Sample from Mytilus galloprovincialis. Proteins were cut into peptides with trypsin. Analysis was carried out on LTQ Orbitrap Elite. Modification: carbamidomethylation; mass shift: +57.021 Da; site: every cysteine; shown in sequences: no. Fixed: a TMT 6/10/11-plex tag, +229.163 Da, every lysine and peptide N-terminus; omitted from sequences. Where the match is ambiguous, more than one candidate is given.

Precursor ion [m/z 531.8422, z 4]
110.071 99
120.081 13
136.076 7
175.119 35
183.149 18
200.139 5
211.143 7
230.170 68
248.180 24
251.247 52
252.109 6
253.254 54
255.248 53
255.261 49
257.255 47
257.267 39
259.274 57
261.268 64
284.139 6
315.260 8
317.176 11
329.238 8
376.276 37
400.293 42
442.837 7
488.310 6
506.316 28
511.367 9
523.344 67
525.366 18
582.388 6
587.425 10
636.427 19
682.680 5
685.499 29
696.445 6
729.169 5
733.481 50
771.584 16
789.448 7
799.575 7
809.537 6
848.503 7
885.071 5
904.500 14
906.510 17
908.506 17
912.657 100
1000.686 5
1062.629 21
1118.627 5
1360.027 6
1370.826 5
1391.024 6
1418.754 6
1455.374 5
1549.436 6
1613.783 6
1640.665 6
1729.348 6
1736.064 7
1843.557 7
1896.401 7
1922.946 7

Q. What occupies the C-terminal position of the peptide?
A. The residue is lysine (K).

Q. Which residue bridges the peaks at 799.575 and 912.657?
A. Measured gap 113.082 versus residue mass 113.084: a match to leucine or isoleucine (L/I).

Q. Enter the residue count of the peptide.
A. 12 residues in total.

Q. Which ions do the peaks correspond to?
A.
immonium H 110.071
immonium F 120.081
cleaved tag 230.170
y1 376.276
b3++ 400.293
y2-NH3 506.316
y2 523.344
b5++ 525.366
b6++ 582.388
b1 587.425
y3 636.427
b8++ 696.445
y4 733.481
a3 771.584
b3 799.575
y5 848.503
b4 912.657

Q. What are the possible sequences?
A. KVLLHNIDPLFK (confident)

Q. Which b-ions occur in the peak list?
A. b1, b3, b4, b5, b6 and b8.

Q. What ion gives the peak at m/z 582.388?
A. The ion at m/z 582.388 is b6++, corresponding to the first 6 residues (KVLLHN), charge 2+.

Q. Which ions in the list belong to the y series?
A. y1, y2, y3, y4 and y5.

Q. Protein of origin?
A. Arylsulfatase B (MGAL_10B003048, A0A8B6HDV2), residues 352 to 363.